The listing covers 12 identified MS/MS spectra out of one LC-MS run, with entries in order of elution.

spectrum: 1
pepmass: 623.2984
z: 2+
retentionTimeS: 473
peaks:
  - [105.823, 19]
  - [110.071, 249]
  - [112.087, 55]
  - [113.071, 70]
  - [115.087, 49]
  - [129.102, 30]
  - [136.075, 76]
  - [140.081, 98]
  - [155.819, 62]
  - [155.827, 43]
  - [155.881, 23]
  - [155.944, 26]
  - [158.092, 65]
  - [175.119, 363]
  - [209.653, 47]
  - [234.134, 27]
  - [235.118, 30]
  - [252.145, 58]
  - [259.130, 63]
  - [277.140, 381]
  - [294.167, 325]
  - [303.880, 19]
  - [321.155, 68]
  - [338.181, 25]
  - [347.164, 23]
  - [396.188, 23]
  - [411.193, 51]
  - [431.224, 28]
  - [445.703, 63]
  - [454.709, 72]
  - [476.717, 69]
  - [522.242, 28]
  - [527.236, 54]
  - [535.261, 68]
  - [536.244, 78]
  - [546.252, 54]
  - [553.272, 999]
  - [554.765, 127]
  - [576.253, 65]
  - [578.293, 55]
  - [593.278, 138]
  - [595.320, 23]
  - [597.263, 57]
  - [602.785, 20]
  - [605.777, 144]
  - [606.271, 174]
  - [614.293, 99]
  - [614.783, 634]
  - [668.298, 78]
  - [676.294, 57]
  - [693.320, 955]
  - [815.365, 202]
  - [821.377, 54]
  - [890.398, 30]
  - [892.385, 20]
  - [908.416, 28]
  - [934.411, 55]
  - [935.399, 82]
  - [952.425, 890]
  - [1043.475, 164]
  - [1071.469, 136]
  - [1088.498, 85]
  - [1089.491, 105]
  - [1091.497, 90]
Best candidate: HRHFDQSYR, probability 99%
Share of listed intensity explained: 82%
Protein's organism: Homo sapiens
Explained peaks: y4 at 553.272; b5 at 693.320; y7 at 952.425; p-NH3^2 at 614.783; y4^2 at 277.140; y1 at 175.119; b2 at 294.167; Imm-H at 110.071; y6 at 815.365; a8 at 1043.475; b8 at 1071.469; y8^2 at 554.765; p-H2O^2 at 614.293; y8-NH3 at 1091.497; y7-NH3 at 935.399; y5 at 668.298; b8^2 at 536.244; Imm-Y at 136.075; b7^2 at 454.709; y7^2 at 476.717; y2-NH3 at 321.155; y4-H2O at 535.261; y1-NH3 at 158.092; b7-H2O^2 at 445.703; b5-NH3 at 676.294; b4 at 578.293; Imm-R-NH3 at 112.087; y7-H2O at 934.411; y8-NH3^2 at 546.252; b6 at 821.377; b8-H2O^2 at 527.236; b6^2 at 411.193; b7-H2O at 890.398; b3 at 431.224; b7 at 908.416; y2 at 338.181; b5^2 at 347.164

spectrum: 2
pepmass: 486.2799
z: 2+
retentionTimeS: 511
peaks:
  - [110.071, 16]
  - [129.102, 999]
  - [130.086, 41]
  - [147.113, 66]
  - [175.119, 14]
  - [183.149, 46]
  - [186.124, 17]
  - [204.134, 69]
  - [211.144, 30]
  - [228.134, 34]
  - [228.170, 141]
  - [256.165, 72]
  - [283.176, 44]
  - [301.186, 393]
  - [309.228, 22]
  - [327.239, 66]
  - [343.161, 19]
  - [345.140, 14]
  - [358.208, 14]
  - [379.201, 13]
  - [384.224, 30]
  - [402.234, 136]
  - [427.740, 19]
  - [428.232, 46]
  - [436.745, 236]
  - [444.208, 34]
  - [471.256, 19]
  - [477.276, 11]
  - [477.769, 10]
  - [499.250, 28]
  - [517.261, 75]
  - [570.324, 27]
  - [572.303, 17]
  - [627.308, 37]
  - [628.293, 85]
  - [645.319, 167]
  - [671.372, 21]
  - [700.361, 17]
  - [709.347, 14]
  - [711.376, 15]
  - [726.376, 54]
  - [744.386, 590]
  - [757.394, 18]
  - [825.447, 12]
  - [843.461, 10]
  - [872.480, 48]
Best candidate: VKVQDTPGK, probability 99%
Share of listed intensity explained: 93%
Protein's organism: Homo sapiens
Explained peaks: y1-H2O at 129.102; y7 at 744.386; y3 at 301.186; y8^2 at 436.745; y6 at 645.319; b2 at 228.170; y4 at 402.234; y6-NH3 at 628.293; y5 at 517.261; y2 at 204.134; y1 at 147.113; b3 at 327.239; y7-H2O at 726.376; y8 at 872.480; y8-NH3^2 at 428.232; y3-H2O at 283.176; y1-NH3 at 130.086; y6-H2O at 627.308; internal VQDT at 444.208; internal VQ at 228.134; y4-H2O at 384.224; b2-NH3 at 211.144; y5-H2O at 499.250; b5 at 570.324; b3-H2O at 309.228; b6 at 671.372; internal KVQD at 471.256; internal VQD at 343.161; y8-H2O^2 at 427.740; y2-H2O at 186.124; internal QDT at 345.140; b8 at 825.447; p-H2O^2 at 477.276; p-NH3^2 at 477.769

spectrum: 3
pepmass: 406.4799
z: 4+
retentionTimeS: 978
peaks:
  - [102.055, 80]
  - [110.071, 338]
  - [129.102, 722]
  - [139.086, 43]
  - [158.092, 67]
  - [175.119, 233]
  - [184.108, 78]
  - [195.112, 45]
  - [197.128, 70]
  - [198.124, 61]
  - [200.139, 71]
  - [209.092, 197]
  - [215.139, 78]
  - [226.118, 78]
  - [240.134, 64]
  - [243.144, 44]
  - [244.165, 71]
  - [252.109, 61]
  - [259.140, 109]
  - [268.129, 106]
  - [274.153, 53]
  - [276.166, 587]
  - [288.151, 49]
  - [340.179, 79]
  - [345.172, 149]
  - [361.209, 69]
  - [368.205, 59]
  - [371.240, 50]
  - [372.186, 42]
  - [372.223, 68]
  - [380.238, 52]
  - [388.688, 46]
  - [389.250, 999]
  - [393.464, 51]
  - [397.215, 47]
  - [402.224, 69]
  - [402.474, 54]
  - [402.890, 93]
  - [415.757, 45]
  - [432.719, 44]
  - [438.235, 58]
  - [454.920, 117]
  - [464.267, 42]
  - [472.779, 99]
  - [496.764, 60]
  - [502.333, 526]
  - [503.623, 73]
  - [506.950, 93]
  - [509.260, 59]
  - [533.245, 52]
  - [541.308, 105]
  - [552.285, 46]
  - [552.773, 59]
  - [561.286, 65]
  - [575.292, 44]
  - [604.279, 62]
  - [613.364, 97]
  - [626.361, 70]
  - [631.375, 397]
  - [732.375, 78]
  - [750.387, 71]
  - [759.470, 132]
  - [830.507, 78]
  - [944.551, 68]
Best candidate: NKEGLHNAKEILTR, probability 99%
Share of listed intensity explained: 68%
Protein's organism: Homo sapiens
Explained peaks: y3 at 389.250; y2 at 276.166; y4 at 502.333; y5 at 631.375; Imm-H at 110.071; y1 at 175.119; y6 at 759.470; y2-NH3 at 259.140; y9^2 at 541.308; y8^2 at 472.779; y5-H2O at 613.364; Imm-E at 102.055; b6^2 at 340.179; internal LT at 215.139; y7 at 830.507; b2-NH3 at 226.118; y13^3 at 503.623; internal AK at 200.139; internal LT-H2O at 197.128; y11^2 at 626.361; y9^3 at 361.209; p-NH3^4 at 402.224; y3-NH3 at 372.223; y8 at 944.551; y1-NH3 at 158.092; b10^2 at 561.286; internal HN at 252.109; b9^2 at 496.764; b10-NH3^2 at 552.773; p-NH3^4+i at 402.474; y6^2 at 380.238; y3-H2O at 371.240; b7-NH3^2 at 388.688; b10-H2O^2 at 552.285; y7^2 at 415.757; b8^2 at 432.719; b2 at 243.144; b3 at 372.186; y8-NH3^2 at 464.267

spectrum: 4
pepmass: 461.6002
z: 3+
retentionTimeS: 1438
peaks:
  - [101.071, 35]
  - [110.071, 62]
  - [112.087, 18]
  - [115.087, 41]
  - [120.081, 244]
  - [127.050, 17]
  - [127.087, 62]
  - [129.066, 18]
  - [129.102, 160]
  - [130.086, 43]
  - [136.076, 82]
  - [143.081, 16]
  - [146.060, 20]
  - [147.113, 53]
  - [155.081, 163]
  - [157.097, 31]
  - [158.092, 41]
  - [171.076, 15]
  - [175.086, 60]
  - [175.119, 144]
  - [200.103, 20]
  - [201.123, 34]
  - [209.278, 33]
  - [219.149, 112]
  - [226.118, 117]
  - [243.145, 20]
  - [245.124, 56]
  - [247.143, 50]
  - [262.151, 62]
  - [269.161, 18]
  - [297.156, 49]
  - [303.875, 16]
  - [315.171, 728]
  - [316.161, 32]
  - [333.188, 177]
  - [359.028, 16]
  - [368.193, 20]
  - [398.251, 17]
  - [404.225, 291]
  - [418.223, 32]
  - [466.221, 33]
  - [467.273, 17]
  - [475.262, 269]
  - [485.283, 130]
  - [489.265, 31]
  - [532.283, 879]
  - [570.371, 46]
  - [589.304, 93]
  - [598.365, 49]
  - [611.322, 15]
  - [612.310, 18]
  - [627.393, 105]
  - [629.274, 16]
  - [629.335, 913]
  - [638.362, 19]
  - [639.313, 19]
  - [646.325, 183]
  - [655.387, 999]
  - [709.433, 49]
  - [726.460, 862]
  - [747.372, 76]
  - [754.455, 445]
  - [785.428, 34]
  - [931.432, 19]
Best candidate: RLQSLGVPGAAASR, probability 99%
Share of listed intensity explained: 84%
Protein's organism: Homo sapiens
Explained peaks: b6 at 655.387; y7 at 629.335; y6 at 532.283; a7 at 726.460; y7^2 at 315.171; b7 at 754.455; y4 at 404.225; y5 at 475.262; y3 at 333.188; internal PG at 155.081; internal GV-CO at 129.102; y1 at 175.119; b4 at 485.283; internal PGA at 226.118; a6 at 627.393; b2-NH3^2 at 127.087; y2 at 262.151; y2-NH3 at 245.124; internal PGAA at 297.156; b5 at 598.365; a5 at 570.371; y1-NH3 at 158.092; internal AA-CO at 115.087; Imm-Q at 101.071; y9 at 785.428; internal SL at 201.123; y3-NH3 at 316.161; internal GV at 157.097; internal PGAAA at 368.193; b4^2 at 243.145; internal GAA at 200.103; b6-NH3 at 638.362; y7-NH3 at 612.310; internal GA at 129.066; Imm-R-NH3 at 112.087; b4-H2O at 467.273; b3 at 398.251; internal AA at 143.081; y7-H2O at 611.322

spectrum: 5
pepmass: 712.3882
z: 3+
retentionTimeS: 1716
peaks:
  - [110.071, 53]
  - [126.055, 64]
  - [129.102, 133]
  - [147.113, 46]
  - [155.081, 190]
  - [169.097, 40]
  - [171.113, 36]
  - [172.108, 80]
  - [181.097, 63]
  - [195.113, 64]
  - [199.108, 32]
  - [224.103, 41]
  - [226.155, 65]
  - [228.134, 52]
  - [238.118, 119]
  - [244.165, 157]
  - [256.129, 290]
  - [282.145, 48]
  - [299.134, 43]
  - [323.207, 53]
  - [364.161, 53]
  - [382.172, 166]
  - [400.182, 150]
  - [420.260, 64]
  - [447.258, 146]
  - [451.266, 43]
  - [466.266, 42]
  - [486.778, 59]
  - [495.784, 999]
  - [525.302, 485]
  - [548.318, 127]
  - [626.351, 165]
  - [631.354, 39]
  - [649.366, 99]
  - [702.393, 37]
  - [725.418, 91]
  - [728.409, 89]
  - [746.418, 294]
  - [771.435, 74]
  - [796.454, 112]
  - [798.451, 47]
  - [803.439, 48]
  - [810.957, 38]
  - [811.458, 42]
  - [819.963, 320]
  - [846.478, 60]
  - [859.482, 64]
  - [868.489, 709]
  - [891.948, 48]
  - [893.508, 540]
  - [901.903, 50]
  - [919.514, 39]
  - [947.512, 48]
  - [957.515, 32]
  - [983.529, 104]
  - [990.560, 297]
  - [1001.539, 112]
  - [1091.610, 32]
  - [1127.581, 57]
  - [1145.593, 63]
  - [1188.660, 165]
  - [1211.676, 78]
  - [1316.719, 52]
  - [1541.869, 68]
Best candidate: GSPGTPPPKGAPTPPAVTPPSPK, probability 99%
Share of listed intensity explained: 81%
Protein's organism: Homo sapiens
Explained peaks: y10^2 at 495.784; y18^2 at 868.489; y9 at 893.508; y5 at 525.302; y17^2 at 819.963; y10 at 990.560; internal PGT at 256.129; internal PG at 155.081; b5-H2O at 382.172; y6 at 626.351; y12 at 1188.660; y2 at 244.165; b5 at 400.182; y9^2 at 447.258; y1-H2O at 129.102; internal PPPKGA at 548.318; internal PGT-H2O at 238.118; y8 at 796.454; y7 at 725.418; y16^2 at 771.435; y16 at 1541.869; y2-H2O at 226.155; internal PPPK at 420.260; y18-H2O^2 at 859.482; internal PP at 195.113; b13 at 1145.593; internal TP-H2O at 181.097; y10-H2O^2 at 486.778; b13-H2O at 1127.581; internal PPK at 323.207; y14 at 1316.719; internal PPS at 282.145; y1 at 147.113; b4 at 299.134; internal PPKGA at 451.266; internal PPAVT at 466.266; y17-H2O^2+i at 811.458; b3-H2O at 224.103; internal AP at 169.097; y17-H2O^2 at 810.957; internal AV at 171.113; internal TP at 199.108; y11 at 1091.610

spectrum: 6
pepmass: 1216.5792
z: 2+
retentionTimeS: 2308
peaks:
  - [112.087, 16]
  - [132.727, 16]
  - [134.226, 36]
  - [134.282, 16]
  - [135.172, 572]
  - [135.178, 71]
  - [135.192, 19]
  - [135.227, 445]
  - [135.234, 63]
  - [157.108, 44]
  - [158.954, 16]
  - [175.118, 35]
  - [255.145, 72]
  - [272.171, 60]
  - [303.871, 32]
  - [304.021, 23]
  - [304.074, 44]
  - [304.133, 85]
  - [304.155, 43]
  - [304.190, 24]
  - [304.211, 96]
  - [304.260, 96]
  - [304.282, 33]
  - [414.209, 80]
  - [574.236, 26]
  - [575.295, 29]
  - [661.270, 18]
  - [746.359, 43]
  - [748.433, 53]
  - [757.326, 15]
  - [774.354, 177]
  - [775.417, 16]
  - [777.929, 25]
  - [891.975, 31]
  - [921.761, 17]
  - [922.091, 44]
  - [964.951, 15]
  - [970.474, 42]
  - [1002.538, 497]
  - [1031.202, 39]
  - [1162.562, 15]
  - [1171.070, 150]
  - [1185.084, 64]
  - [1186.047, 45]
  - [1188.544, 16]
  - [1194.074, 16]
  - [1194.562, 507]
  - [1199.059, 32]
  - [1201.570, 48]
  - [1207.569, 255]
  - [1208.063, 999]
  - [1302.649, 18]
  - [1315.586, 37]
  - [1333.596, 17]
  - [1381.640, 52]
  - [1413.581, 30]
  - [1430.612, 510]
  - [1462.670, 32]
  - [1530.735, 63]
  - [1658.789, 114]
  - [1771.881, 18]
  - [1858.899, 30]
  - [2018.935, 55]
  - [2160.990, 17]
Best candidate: RQEC(+57.02)SIPVC(+57.02)GQDQVTVAMTPR, probability 99%
Share of listed intensity explained: 54%
Protein's organism: Homo sapiens
Explained peaks: p-NH3^2 at 1208.063; b12 at 1430.612; y9 at 1002.538; p-H2O^2 at 1207.569; b6 at 774.354; y15 at 1658.789; internal AMT at 304.133; b3 at 414.209; y2-NH3 at 255.145; y2 at 272.171; y18 at 2018.935; y1-H2O at 157.108; a6 at 746.359; b8 at 970.474; b11 at 1315.586; y1 at 175.118; y13 at 1462.670; b12-NH3 at 1413.581; y17 at 1858.899; y5 at 575.295; b4 at 574.236; b5 at 661.270; y12 at 1302.649; y16 at 1771.881; b19 at 2160.990; Imm-R-NH3 at 112.087; y7 at 775.417; b6-NH3 at 757.326; b17^2 at 964.951

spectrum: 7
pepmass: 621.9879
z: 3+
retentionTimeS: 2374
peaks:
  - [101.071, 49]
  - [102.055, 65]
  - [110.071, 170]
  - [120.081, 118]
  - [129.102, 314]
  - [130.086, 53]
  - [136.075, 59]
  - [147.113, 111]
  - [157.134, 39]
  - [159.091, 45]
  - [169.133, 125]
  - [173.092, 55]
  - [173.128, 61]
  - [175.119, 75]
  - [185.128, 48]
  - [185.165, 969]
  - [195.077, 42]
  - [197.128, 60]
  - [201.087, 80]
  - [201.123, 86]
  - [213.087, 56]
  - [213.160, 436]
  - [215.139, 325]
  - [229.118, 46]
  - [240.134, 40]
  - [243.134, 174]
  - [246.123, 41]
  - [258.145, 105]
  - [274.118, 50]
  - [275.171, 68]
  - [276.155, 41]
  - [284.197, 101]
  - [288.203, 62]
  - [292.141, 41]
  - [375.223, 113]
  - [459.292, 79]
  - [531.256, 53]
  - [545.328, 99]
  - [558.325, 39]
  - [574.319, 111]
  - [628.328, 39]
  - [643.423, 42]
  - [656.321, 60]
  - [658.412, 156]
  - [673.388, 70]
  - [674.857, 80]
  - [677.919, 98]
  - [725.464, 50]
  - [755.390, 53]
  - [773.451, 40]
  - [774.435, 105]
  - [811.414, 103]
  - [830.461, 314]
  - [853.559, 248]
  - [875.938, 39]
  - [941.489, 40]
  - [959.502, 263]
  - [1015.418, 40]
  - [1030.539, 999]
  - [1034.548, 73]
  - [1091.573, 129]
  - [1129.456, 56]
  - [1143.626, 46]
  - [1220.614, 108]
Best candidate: LESWKEGPYTVDAIQK, probability 99%
Share of listed intensity explained: 29%
Protein's organism: Homo sapiens
Explained peaks: a2 at 215.139; y1-H2O at 129.102; b2 at 243.134; y10 at 1091.573; y1 at 147.113; y5 at 574.319; y11 at 1220.614; y2-NH3 at 258.145; y7 at 774.435; y14^2 at 811.414; y12^2 at 674.857; y4 at 459.292; y9 at 1034.548; y6 at 673.388; y2 at 275.171; Imm-E at 102.055; Imm-Y at 136.075; y1-NH3 at 130.086; internal ESWK at 531.256; Imm-Q at 101.071; Imm-W at 159.091; y15^2 at 875.938

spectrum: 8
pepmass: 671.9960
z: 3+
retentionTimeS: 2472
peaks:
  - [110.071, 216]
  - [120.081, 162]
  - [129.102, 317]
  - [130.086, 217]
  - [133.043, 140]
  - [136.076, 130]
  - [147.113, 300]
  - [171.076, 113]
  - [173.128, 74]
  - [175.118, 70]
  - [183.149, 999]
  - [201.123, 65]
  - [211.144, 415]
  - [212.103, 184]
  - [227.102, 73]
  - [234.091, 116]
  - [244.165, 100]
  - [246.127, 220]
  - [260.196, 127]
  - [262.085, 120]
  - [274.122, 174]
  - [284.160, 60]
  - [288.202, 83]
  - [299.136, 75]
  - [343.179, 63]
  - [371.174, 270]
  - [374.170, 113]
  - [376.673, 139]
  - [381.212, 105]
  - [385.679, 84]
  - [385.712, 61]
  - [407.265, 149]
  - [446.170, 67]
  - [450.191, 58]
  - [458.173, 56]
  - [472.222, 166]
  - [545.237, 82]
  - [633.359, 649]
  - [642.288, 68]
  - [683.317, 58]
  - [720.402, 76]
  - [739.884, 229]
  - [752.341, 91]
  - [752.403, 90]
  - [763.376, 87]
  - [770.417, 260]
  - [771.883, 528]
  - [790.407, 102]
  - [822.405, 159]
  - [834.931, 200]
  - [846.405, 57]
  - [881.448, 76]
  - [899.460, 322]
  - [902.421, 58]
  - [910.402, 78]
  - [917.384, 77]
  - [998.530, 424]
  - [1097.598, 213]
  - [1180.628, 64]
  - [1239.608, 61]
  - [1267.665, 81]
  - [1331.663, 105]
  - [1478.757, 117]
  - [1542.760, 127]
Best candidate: PLC(+57.02)TPNSM(+15.99)VVEHPEFLK, probability 99%
Share of listed intensity explained: 84%
Protein's organism: Homo sapiens
Explained peaks: a2 at 183.149; y5 at 633.359; y13^2 at 771.883; y8 at 998.530; b2 at 211.144; y7 at 899.460; y1-H2O at 129.102; y1 at 147.113; b3 at 371.174; y6 at 770.417; y13-CH4SO^2 at 739.884; internal LC(+57.02)-CO at 246.127; y1-NH3 at 130.086; Imm-H at 110.071; y9 at 1097.598; internal PN at 212.103; internal LC(+57.02) at 274.122; b4 at 472.222; Imm-F at 120.081; y14^2 at 822.405; y3 at 407.265; Imm-C(cam) at 133.043; y2 at 260.196; y13 at 1542.760; internal C(+57.02)T at 262.085; y13-CH4SO at 1478.757; internal C(+57.02)T-CO at 234.091; internal PEF at 374.170; y11 at 1331.663; y14-CH4SO^2 at 790.407; b7-H2O at 752.341; y6-H2O at 752.403; y13-NH3^2 at 763.376; internal PNSM(+15.99)V at 545.237; y11-CH4SO at 1267.665; b8 at 917.384; y7-H2O at 881.448; internal PNS at 299.136; internal PE at 227.102; internal PNSM(+15.99) at 446.170; y10-CH4SO at 1180.628; a3 at 343.179; y6^2 at 385.712; b6 at 683.317; y15^2 at 902.421

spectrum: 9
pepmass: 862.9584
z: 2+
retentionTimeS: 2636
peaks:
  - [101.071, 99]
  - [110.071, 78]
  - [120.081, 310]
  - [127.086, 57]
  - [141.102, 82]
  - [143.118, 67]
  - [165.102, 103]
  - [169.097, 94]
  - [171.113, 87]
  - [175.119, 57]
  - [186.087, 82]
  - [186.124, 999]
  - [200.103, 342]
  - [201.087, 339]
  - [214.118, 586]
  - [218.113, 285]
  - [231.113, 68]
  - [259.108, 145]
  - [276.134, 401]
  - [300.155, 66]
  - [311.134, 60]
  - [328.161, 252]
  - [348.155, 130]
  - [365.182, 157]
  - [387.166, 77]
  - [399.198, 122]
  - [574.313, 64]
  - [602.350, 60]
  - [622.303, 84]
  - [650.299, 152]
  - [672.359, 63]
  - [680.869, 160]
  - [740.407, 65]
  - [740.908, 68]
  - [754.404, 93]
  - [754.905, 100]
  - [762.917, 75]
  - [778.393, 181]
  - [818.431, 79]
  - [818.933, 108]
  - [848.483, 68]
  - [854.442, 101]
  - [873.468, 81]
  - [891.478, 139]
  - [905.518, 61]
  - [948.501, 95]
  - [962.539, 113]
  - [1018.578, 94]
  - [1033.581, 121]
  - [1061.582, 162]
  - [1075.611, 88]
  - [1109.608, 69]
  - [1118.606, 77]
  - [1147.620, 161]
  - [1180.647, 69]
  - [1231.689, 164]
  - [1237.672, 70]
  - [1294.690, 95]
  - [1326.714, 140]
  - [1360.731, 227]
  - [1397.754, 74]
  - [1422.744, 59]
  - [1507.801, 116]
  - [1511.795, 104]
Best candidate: NVNAGGHKLGLGLEFQA, probability 99%
Share of listed intensity explained: 78%
Protein's organism: Homo sapiens
Explained peaks: a2 at 186.124; b2 at 214.118; internal FQ at 276.134; y2-H2O at 200.103; y2-NH3 at 201.087; Imm-F at 120.081; y2 at 218.113; b3 at 328.161; b14 at 1360.731; b8 at 778.393; b13 at 1231.689; b11 at 1061.582; b14^2 at 680.869; y3 at 365.182; b7 at 650.299; y13 at 1326.714; b9 at 891.478; y3-NH3 at 348.155; b4 at 399.198; b15 at 1507.801; b16^2+i at 818.933; y15 at 1511.795; p-NH3^2 at 854.442; b15^2+i at 754.905; Imm-Q at 101.071; b10 at 948.501; b15^2 at 754.404; y10 at 1075.611; internal LG at 171.113; a7 at 622.303; internal NA at 186.087; b9-H2O at 873.468; b16^2 at 818.431; Imm-H at 110.071; b12 at 1118.606; y14 at 1397.754; internal LG-CO at 143.118; internal GLE at 300.155; b14-NH3^2 at 672.359; b3-NH3 at 311.134

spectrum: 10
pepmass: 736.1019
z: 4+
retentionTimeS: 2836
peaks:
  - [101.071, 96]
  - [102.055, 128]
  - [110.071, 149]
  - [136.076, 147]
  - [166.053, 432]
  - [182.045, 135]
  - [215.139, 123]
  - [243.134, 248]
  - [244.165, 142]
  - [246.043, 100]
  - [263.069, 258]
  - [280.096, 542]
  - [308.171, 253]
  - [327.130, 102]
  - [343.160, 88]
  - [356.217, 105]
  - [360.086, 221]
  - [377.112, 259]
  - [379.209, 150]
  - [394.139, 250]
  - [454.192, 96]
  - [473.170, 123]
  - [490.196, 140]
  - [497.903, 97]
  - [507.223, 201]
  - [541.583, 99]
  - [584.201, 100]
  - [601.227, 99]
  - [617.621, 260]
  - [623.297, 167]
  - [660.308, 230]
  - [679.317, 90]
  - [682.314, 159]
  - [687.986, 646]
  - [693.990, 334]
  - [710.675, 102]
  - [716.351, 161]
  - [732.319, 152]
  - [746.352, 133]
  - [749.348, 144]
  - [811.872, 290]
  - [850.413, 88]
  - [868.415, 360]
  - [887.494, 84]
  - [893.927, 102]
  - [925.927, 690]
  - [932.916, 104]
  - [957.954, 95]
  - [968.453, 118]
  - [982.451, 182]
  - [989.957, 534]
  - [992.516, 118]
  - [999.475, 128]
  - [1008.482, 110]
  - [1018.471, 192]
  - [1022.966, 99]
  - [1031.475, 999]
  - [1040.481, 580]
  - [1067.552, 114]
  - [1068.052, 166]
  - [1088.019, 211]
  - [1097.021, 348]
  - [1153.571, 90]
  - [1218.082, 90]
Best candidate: VAHAKEENLSM(+15.99)HQMLDQTLLELNNM(+15.99), probability 95%
Share of listed intensity explained: 68%
Explained peaks: b18-H2O^2 at 1031.475; b16^2 at 925.927; b18^2 at 1040.481; y2 at 280.096; b17^2 at 989.957; y1 at 166.053; b15^2 at 868.415; b19^2 at 1097.021; b18^3 at 693.990; b14^2 at 811.872; b16^3 at 617.621; y3-NH3 at 377.112; y2-NH3 at 263.069; b3 at 308.171; y3 at 394.139; internal LE at 243.134; b17^3 at 660.308; b19-H2O^2 at 1088.019; y4 at 507.223; y6-NH3 at 732.319; b4 at 379.209; Imm-H at 110.071; y6 at 749.348; y4-NH3 at 490.196; b13^2 at 746.352; Imm-E at 102.055; internal TL at 215.139; b9 at 992.516; internal LLE at 356.217; b14^3 at 541.583; b13^3 at 497.903; Imm-Q at 101.071; b21^2 at 1218.082; b20^2 at 1153.571

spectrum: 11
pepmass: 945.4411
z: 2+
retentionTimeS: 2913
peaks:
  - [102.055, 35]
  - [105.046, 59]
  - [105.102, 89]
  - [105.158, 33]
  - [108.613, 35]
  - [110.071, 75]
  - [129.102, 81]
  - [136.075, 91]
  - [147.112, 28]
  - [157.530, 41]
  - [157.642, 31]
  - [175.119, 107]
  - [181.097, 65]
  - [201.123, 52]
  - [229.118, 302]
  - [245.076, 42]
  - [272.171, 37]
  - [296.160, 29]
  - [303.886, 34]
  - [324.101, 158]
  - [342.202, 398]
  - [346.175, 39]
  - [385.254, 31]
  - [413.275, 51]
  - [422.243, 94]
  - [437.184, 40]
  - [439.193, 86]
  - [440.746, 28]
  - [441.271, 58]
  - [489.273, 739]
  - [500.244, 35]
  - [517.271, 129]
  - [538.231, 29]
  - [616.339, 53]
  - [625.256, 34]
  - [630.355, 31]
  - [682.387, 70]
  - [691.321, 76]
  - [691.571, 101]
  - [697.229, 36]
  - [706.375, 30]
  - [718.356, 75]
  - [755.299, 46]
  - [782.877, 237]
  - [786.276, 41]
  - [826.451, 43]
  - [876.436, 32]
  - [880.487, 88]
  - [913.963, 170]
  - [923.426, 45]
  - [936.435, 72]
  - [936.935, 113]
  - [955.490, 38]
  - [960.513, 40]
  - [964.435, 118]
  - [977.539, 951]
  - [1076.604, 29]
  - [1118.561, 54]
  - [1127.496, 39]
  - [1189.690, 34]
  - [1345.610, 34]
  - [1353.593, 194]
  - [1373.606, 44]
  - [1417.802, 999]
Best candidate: (-17.03)-QVDENWYEGRIPGTSR, probability 90%
Share of listed intensity explained: 18%
Protein's organism: Homo sapiens
Explained peaks: y13^2 at 782.877; y5 at 517.271; p-NH3^2 at 936.935; y1 at 175.119; y8^2 at 422.243; Imm-Y at 136.075; y12^2 at 718.356; p-H2O^2 at 936.435; y10-NH3 at 1118.561; b6 at 755.299; b11 at 1373.606; y8-NH3 at 826.451; y3-NH3 at 346.175; y9-NH3 at 955.490; y5-NH3 at 500.244; Imm-E at 102.055; a11 at 1345.610; y6 at 630.355

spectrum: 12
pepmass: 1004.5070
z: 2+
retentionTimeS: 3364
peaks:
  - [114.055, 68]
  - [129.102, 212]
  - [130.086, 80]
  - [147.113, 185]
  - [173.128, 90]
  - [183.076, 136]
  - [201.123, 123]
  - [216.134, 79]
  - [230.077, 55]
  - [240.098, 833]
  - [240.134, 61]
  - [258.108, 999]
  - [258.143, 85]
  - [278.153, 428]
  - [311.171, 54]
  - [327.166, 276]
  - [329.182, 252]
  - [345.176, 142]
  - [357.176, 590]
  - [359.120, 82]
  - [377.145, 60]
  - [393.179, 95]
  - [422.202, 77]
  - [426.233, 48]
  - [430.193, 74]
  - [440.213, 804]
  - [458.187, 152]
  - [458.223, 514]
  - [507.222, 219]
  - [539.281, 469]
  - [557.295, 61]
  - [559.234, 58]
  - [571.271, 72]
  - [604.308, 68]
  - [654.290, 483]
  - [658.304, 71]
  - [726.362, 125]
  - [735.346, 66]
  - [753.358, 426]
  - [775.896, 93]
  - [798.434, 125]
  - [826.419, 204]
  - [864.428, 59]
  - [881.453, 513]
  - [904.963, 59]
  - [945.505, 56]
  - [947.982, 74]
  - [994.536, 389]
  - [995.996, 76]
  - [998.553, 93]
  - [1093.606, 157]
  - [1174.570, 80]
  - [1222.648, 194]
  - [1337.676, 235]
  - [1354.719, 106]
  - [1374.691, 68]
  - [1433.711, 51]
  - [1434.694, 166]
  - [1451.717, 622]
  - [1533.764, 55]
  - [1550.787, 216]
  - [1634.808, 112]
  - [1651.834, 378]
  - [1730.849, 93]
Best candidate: (+42.01)-ASGVTVNDEVIKVFNDMK, probability 99%
Share of listed intensity explained: 90%
Protein's organism: Homo sapiens
Explained peaks: b3 at 258.108; b3-H2O at 240.098; b5-H2O at 440.213; y12 at 1451.717; b4 at 357.176; b5 at 458.223; y7 at 881.453; y5 at 654.290; b6-H2O at 539.281; y2 at 278.153; y6 at 753.358; y8 at 994.536; y14 at 1651.834; a4 at 329.182; y11 at 1337.676; y4 at 507.222; y13 at 1550.787; y1-H2O at 129.102; y14^2 at 826.419; y10 at 1222.648; y1 at 147.113; y12-NH3 at 1434.694; y9 at 1093.606; internal VNDE at 458.187; internal SGVT at 345.176; b2-H2O at 183.076; y12^2 at 726.362; internal VT at 201.123; y14-NH3 at 1634.808; b13 at 1354.719; y3 at 393.179; y13^2 at 775.896; b16 at 1730.849; internal VT-CO at 173.128; internal GVT at 258.143; internal NDE at 359.120; y1-NH3 at 130.086; p-NH3^2 at 995.996; y17^2 at 947.982; internal TVND at 430.193; b1 at 114.055; y6-H2O at 735.346; internal GVT-H2O at 240.134; b6 at 557.295; internal FND at 377.145; y7-NH3 at 864.428; internal ND at 230.077; y13-NH3 at 1533.764; y12-H2O at 1433.711

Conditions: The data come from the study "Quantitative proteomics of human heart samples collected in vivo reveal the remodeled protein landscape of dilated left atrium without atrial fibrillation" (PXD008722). Organism(s): Homo sapiens. Digested with trypsin. Acquisition: HCD on Q Exactive.